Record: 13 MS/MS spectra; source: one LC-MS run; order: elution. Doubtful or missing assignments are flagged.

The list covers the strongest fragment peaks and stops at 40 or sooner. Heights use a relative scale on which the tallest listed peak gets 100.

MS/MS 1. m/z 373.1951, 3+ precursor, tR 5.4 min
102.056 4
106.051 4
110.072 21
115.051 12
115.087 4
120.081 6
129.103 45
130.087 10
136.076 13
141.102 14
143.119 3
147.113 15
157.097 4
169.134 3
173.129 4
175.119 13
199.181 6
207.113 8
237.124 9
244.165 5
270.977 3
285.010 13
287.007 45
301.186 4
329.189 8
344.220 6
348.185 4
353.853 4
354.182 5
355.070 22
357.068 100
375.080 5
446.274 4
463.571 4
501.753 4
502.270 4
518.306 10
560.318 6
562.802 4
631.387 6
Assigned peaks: none made
Top candidate: unassigned
Neutral mass: 1116.563 Da

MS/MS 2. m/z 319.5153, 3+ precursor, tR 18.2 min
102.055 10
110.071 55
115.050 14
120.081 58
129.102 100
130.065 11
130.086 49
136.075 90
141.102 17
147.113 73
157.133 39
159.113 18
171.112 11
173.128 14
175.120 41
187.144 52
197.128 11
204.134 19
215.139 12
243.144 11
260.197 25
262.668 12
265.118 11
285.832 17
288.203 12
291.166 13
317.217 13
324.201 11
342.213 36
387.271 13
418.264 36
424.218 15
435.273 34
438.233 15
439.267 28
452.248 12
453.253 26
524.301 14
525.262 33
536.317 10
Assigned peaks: none made
Top candidate: unassigned
Neutral mass: 955.524 Da

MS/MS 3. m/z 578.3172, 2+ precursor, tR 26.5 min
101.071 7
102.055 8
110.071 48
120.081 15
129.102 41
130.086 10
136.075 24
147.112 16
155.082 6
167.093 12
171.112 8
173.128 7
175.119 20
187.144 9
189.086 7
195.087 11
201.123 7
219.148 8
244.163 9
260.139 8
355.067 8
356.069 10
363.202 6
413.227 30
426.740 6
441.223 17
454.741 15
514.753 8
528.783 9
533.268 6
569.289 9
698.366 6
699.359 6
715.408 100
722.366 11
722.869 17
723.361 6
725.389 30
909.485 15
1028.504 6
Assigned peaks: y(1) 175.119, y(7) 715.408, y(8) 2+ 426.740, y(9) 909.485, y(10) 2+ 528.783, b(4) 441.223, a(2) 219.148, a(4) 413.227, imm(H) 110.071, imm(F) 120.081
Top candidate: VFGHPASIATR
Chance of being right: 90%
Runners-up: none found
Neutral mass: 1154.620 Da

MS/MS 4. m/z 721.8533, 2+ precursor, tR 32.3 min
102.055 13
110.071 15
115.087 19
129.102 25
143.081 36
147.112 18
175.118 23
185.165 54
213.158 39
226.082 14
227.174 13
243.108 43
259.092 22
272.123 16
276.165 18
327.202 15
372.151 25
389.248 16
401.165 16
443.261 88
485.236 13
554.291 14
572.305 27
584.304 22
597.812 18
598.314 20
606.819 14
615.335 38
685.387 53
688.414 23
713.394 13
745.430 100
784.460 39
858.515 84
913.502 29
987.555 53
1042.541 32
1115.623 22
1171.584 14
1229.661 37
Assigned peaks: none made
Top candidate: no confident match
Neutral mass: 1441.692 Da

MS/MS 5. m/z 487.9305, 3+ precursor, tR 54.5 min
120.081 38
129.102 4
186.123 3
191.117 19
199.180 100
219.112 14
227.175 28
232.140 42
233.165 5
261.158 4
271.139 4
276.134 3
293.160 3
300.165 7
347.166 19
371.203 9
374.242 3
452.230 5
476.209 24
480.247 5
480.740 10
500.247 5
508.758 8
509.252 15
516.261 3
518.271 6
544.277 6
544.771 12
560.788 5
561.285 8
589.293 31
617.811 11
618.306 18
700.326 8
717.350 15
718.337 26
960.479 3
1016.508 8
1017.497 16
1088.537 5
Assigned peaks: none made
Top candidate: unassigned
Neutral mass: 1460.770 Da

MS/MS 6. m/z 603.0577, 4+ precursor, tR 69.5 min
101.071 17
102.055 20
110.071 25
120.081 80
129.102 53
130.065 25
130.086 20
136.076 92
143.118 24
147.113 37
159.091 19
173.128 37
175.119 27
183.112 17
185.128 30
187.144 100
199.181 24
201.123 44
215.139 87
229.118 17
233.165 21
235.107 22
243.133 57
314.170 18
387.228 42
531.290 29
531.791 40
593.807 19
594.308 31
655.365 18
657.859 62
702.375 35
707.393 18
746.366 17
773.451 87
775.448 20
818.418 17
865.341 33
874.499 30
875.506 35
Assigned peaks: y(1) 175.119, y(5) 702.375, y(9) 2+ 657.859, y(10) 2+ 707.393, b(2) 229.118, b(7)-H2O 865.341, a(1) 102.055, a(2) 201.123, imm(Q) 101.071, imm(H) 110.071, imm(W) 159.091
Top candidate: EVSHEWDLVNKQK[GG]PIWMR
Chance of being right: 50%
Runners-up: EVSHEWDLVNK[GG]QKPIWMR (prob. 40%)
Neutral mass: 2408.202 Da

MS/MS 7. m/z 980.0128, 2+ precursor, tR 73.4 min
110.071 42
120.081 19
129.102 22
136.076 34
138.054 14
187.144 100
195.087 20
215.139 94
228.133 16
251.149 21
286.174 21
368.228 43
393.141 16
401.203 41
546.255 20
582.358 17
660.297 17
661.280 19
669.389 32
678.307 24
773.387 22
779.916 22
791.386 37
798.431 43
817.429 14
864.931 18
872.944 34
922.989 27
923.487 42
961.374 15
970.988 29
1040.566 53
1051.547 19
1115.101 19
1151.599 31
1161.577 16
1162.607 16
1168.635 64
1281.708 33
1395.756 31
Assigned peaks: none made
Top candidate: unassigned
Neutral mass: 1958.011 Da

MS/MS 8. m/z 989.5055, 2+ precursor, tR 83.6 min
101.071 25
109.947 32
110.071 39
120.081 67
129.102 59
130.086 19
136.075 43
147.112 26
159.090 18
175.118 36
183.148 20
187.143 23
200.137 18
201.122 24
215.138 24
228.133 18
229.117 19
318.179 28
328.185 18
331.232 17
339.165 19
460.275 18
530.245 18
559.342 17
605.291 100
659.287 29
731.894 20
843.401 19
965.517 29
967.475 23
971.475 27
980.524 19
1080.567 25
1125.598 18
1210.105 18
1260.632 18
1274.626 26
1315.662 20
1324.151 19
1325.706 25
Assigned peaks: none made
Top candidate: no confident match
Neutral mass: 1976.996 Da

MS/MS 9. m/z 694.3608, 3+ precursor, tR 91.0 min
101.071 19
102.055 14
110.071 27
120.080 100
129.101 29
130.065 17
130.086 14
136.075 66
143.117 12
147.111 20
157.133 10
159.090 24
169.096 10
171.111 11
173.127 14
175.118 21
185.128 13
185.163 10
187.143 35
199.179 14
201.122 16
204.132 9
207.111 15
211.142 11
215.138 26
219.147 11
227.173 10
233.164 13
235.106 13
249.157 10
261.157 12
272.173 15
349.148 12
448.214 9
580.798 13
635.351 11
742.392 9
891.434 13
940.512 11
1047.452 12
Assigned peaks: none made
Top candidate: unidentified
Neutral mass: 2080.061 Da

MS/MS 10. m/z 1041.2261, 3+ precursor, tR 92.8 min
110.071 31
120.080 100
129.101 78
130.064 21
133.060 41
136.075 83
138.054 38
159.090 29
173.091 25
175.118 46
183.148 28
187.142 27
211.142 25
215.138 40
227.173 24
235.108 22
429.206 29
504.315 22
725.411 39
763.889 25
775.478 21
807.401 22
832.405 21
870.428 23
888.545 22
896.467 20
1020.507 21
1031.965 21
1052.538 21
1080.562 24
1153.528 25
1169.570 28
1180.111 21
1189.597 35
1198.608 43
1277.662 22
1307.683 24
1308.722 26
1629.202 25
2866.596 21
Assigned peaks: none made
Top candidate: unidentified
Neutral mass: 3120.656 Da

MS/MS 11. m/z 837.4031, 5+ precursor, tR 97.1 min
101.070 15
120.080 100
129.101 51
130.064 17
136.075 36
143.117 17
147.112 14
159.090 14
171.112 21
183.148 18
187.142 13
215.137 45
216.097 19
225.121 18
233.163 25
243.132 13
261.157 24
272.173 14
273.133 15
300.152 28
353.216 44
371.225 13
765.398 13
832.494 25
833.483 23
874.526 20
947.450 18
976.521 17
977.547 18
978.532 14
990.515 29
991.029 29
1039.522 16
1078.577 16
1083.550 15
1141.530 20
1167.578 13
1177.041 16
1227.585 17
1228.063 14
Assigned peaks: none made
Top candidate: unassigned
Neutral mass: 4181.979 Da

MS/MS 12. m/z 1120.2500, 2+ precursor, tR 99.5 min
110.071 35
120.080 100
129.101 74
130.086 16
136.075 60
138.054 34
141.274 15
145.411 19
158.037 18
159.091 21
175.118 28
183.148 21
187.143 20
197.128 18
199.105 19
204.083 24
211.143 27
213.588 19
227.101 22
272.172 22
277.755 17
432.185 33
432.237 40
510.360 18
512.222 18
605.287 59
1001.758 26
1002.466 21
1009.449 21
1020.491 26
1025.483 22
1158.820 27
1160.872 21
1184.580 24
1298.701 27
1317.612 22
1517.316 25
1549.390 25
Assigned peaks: none made
Top candidate: no peptide assigned
Neutral mass: 2238.485 Da

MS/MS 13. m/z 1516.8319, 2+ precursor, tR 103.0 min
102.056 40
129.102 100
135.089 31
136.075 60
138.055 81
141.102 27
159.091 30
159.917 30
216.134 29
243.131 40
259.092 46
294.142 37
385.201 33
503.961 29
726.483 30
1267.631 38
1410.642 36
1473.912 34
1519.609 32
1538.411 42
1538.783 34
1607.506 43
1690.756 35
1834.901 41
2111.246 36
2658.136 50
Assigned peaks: none made
Top candidate: no reliable match
Neutral mass: 3031.649 Da

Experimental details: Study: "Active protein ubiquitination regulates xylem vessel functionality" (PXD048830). Organism(s): Arabidopsis thaliana. Conditions of this sample: material: seedling; treatment: dexamethasone (DEX); dose: 10 uM; time: 6 h; medium: Murashige and Skoog medium; extract: ubiquitin remnant (K-ε-GG) peptide immunoprecipitation. The proteins had been digested by trypsin. Fragmentation: HCD; instrument: Q Exactive Plus.